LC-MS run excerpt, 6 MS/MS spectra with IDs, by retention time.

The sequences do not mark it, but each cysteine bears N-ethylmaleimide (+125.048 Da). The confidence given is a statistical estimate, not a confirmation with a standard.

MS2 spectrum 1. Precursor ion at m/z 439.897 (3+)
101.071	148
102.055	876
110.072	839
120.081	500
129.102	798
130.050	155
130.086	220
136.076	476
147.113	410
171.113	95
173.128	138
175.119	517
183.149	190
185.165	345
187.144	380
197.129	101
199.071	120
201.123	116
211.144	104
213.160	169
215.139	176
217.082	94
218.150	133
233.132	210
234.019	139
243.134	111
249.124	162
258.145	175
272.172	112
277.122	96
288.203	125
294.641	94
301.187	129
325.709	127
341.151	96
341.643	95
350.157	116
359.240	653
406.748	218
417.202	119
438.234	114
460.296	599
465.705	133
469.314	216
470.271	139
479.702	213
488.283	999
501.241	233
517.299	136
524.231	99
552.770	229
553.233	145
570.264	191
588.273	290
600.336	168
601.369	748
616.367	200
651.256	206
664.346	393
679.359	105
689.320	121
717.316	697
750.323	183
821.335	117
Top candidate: TRDQSELEALR
P(correct): 99%
Monoisotopic mass: 1316.6684 Da
Backbone bonds with an ion: 7 of 10
Assignments:
101.071	148	imm(Q)
102.055	876	imm(E)
110.072	839	?
120.081	500	?
129.102	798	?
130.050	155	?
130.086	220	?
136.076	476	?
147.113	410	?
171.113	95	?
173.128	138	?
175.119	517	y1
183.149	190	?
185.165	345	?
187.144	380	?
197.129	101	?
199.071	120	?
201.123	116	?
211.144	104	?
213.160	169	?
215.139	176	?
217.082	94	?
218.150	133	?
233.132	210	?
234.019	139	?
243.134	111	?
249.124	162	?
258.145	175	?
272.172	112	?
277.122	96	?
288.203	125	y2
294.641	94	b5^2
301.187	129	y5^2
325.709	127	?
341.151	96	?
341.643	95	?
350.157	116	b6-H2O^2
359.240	653	y3
406.748	218	?
417.202	119	?
438.234	114	?
460.296	599	?
465.705	133	?
469.314	216	?
470.271	139	y4-H2O
479.702	213	?
488.283	999	y4
501.241	233	b4
517.299	136	?
524.231	99	?
552.770	229	?
553.233	145	?
570.264	191	b5-H2O
588.273	290	b5
600.336	168	?
601.369	748	y5
616.367	200	?
651.256	206	?
664.346	393	?
679.359	105	?
689.320	121	a6
717.316	697	b6
750.323	183	?
821.335	117	?

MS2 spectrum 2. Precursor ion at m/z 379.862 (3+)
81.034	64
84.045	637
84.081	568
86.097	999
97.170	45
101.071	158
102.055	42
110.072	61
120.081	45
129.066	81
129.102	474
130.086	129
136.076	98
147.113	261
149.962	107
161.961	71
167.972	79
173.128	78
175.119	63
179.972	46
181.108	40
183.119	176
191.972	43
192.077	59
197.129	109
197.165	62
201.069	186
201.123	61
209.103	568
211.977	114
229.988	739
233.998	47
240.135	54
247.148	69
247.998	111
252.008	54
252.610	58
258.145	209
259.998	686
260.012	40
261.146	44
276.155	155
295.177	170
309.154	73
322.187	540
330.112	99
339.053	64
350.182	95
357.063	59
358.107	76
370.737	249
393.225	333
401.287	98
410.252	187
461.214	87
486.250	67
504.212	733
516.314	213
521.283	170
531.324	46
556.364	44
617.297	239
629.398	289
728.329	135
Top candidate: AHIAQLCEK
P(correct): 99%
Monoisotopic mass: 1136.5648 Da
Backbone bonds with an ion: 7 of 8
Assignments:
81.034	64	?
84.045	637	imm(E-H2O)
84.081	568	imm(K-NH3)
86.097	999	imm(L/I)
97.170	45	?
101.071	158	imm(Q)
102.055	42	imm(E)
110.072	61	imm(H)
120.081	45	?
129.066	81	?
129.102	474	y1-H2O
130.086	129	y1-NH3
136.076	98	?
147.113	261	y1
149.962	107	?
161.961	71	?
167.972	79	?
173.128	78	?
175.119	63	?
179.972	46	?
181.108	40	a2
183.119	176	?
191.972	43	?
192.077	59	?
197.129	109	?
197.165	62	?
201.069	186	?
201.123	61	?
209.103	568	b2
211.977	114	?
229.988	739	?
233.998	47	?
240.135	54	?
247.148	69	?
247.998	111	?
252.008	54	?
252.610	58	y3^2
258.145	209	y2-H2O
259.998	686	?
260.012	40	?
261.146	44	b5^2
276.155	155	y2
295.177	170	?
309.154	73	y4^2
322.187	540	b3
330.112	99	internal-CE-CO
339.053	64	?
350.182	95	?
357.063	59	?
358.107	76	internal-CE
370.737	249	?
393.225	333	b4
401.287	98	?
410.252	187	?
461.214	87	?
486.250	67	?
504.212	733	y3
516.314	213	?
521.283	170	b5
531.324	46	?
556.364	44	?
617.297	239	y4
629.398	289	?
728.329	135	y5-NH3

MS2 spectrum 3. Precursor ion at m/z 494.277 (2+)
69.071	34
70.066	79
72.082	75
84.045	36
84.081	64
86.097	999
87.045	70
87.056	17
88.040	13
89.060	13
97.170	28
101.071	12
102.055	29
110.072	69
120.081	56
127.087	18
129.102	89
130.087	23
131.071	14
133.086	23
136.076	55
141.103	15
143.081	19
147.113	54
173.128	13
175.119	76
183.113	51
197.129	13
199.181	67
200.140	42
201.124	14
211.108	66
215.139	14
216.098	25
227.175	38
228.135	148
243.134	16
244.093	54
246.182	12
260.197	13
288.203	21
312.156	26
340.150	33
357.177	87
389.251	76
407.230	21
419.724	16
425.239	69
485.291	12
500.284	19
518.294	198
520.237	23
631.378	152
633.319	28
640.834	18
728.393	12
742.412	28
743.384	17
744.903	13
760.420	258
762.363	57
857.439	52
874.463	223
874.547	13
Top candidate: INELETLR
P(correct): 99%
Monoisotopic mass: 986.5397 Da
Backbone bonds with an ion: 7 of 7
Assignments:
69.071	34	?
70.066	79	?
72.082	75	?
84.045	36	imm(E-H2O)
84.081	64	?
86.097	999	imm(L/I)
87.045	70	?
87.056	17	imm(N)
88.040	13	?
89.060	13	?
97.170	28	?
101.071	12	?
102.055	29	imm(E)
110.072	69	?
120.081	56	?
127.087	18	?
129.102	89	?
130.087	23	?
131.071	14	?
133.086	23	?
136.076	55	?
141.103	15	?
143.081	19	?
147.113	54	?
173.128	13	?
175.119	76	y1
183.113	51	?
197.129	13	internal-TL-H2O
199.181	67	?
200.140	42	a2
201.124	14	?
211.108	66	b2-NH3
215.139	14	internal-TL
216.098	25	internal-NE-CO
227.175	38	?
228.135	148	b2
243.134	16	internal-EL
244.093	54	internal-NE
246.182	12	?
260.197	13	?
288.203	21	y2
312.156	26	?
340.150	33	b3-NH3
357.177	87	b3
389.251	76	y3
407.230	21	?
419.724	16	?
425.239	69	?
485.291	12	?
500.284	19	y4-H2O
518.294	198	y4
520.237	23	?
631.378	152	y5
633.319	28	?
640.834	18	?
728.393	12	?
742.412	28	y6-H2O
743.384	17	?
744.903	13	?
760.420	258	y6
762.363	57	?
857.439	52	y7-NH3
874.463	223	y7
874.547	13	?

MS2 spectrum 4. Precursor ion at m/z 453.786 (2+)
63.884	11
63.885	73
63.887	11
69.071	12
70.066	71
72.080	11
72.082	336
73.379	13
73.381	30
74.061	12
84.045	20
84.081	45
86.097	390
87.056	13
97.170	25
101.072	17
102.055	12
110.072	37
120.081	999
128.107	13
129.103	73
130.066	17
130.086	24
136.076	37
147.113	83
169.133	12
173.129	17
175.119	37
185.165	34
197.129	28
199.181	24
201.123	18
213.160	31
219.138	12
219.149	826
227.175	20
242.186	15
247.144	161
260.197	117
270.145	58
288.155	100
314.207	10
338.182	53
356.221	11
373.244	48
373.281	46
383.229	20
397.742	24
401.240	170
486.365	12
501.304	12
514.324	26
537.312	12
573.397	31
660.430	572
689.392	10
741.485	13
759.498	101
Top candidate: FVSSLIIK
P(correct): 99%
Monoisotopic mass: 905.5586 Da
Backbone bonds with an ion: 7 of 7
Assignments:
63.884	11	?
63.885	73	?
63.887	11	?
69.071	12	?
70.066	71	?
72.080	11	?
72.082	336	imm(V)
73.379	13	?
73.381	30	?
74.061	12	?
84.045	20	?
84.081	45	imm(K-NH3)
86.097	390	imm(L/I)
87.056	13	?
97.170	25	?
101.072	17	?
102.055	12	?
110.072	37	?
120.081	999	imm(F)
128.107	13	?
129.103	73	y1-H2O
130.066	17	?
130.086	24	y1-NH3
136.076	37	?
147.113	83	y1
169.133	12	?
173.129	17	internal-SL-CO
175.119	37	?
185.165	34	?
197.129	28	?
199.181	24	internal-LI-CO
201.123	18	internal-SL
213.160	31	?
219.138	12	?
219.149	826	a2
227.175	20	internal-LI
242.186	15	y2-H2O
247.144	161	b2
260.197	117	y2
270.145	58	internal-SSL-H2O
288.155	100	internal-SSL
314.207	10	internal-SLI
338.182	53	?
356.221	11	?
373.244	48	?
373.281	46	y3
383.229	20	?
397.742	24	?
401.240	170	internal-SSLI
486.365	12	y4
501.304	12	?
514.324	26	?
537.312	12	?
573.397	31	y5
660.430	572	y6
689.392	10	?
741.485	13	y7-H2O
759.498	101	y7

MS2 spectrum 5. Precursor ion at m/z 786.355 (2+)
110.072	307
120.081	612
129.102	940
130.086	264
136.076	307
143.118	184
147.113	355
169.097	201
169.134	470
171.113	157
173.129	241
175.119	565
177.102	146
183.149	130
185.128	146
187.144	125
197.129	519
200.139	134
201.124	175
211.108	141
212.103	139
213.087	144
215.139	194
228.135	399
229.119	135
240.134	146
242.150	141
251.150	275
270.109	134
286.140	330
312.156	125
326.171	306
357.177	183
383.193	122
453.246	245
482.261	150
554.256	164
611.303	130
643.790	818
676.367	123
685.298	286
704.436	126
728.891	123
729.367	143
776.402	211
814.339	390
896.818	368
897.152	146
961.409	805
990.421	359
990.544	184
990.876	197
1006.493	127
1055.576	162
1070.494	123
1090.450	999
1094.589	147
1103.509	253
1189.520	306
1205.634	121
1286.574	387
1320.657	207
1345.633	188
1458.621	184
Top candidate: IGDPVEFEMTYDR
P(correct): 99%
Monoisotopic mass: 1570.6974 Da
Backbone bonds with an ion: 10 of 12
Assignments:
110.072	307	?
120.081	612	imm(F)
129.102	940	?
130.086	264	?
136.076	307	imm(Y)
143.118	184	a2
147.113	355	?
169.097	201	?
169.134	470	internal-PV-CO
171.113	157	b2
173.129	241	?
175.119	565	y1
177.102	146	?
183.149	130	?
185.128	146	?
187.144	125	?
197.129	519	internal-PV
200.139	134	?
201.124	175	internal-VE-CO
211.108	141	internal-VE-H2O
212.103	139	?
213.087	144	internal-DP
215.139	194	?
228.135	399	?
229.119	135	internal-VE
240.134	146	?
242.150	141	?
251.150	275	?
270.109	134	internal-GDP
286.140	330	b3
312.156	125	internal-DPV
326.171	306	internal-PVE
357.177	183	?
383.193	122	b4
453.246	245	?
482.261	150	b5
554.256	164	y4
611.303	130	b6
643.790	818	y10^2
676.367	123	?
685.298	286	y5
704.436	126	?
728.891	123	?
729.367	143	?
776.402	211	?
814.339	390	y6
896.818	368	?
897.152	146	?
961.409	805	y7
990.421	359	?
990.544	184	?
990.876	197	?
1006.493	127	?
1055.576	162	?
1070.494	123	?
1090.450	999	y8
1094.589	147	?
1103.509	253	?
1189.520	306	y9
1205.634	121	?
1286.574	387	y10
1320.657	207	?
1345.633	188	?
1458.621	184	y12

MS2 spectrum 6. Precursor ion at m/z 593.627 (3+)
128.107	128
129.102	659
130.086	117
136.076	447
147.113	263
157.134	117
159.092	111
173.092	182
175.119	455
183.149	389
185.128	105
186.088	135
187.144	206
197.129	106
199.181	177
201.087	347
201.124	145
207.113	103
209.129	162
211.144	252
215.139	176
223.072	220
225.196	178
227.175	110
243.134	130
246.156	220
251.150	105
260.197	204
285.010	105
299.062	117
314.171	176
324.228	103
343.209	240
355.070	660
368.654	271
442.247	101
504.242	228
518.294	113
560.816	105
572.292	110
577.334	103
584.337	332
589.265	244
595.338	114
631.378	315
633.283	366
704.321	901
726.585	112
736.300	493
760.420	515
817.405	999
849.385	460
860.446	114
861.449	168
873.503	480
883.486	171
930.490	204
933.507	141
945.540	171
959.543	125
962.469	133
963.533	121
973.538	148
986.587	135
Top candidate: M(ox)LEQAM(ox)ILLAEEEAR
P(correct): 99%
Monoisotopic mass: 1777.8590 Da
Backbone bonds with an ion: 9 of 14
Assignments:
128.107	128	?
129.102	659	?
130.086	117	?
136.076	447	?
147.113	263	?
157.134	117	?
159.092	111	?
173.092	182	?
175.119	455	y1
183.149	389	?
185.128	105	?
186.088	135	?
187.144	206	?
197.129	106	b2-CH4SO
199.181	177	?
201.087	347	?
201.124	145	?
207.113	103	?
209.129	162	?
211.144	252	?
215.139	176	?
223.072	220	?
225.196	178	?
227.175	110	?
243.134	130	?
246.156	220	y2
251.150	105	?
260.197	204	?
285.010	105	?
299.062	117	?
314.171	176	internal-LAE
324.228	103	?
343.209	240	?
355.070	660	?
368.654	271	?
442.247	101	?
504.242	228	y4
518.294	113	?
560.816	105	?
572.292	110	prec-CH4SO^3
577.334	103	?
584.337	332	?
589.265	244	b5
595.338	114	?
631.378	315	?
633.283	366	y5
704.321	901	y6
726.585	112	?
736.300	493	b6
760.420	515	?
817.405	999	y7
849.385	460	b7
860.446	114	?
861.449	168	?
873.503	480	?
883.486	171	?
930.490	204	y8
933.507	141	?
945.540	171	?
959.543	125	?
962.469	133	b8
963.533	121	?
973.538	148	?
986.587	135	?

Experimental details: Taxon: Drosophila melanogaster. Conditions of this sample: strain: S2R+; material: cells; genotype: control knockdown (lacZ dsRNA). Digestion protease: trypsin. These are HCD spectra acquired on Q Exactive Plus.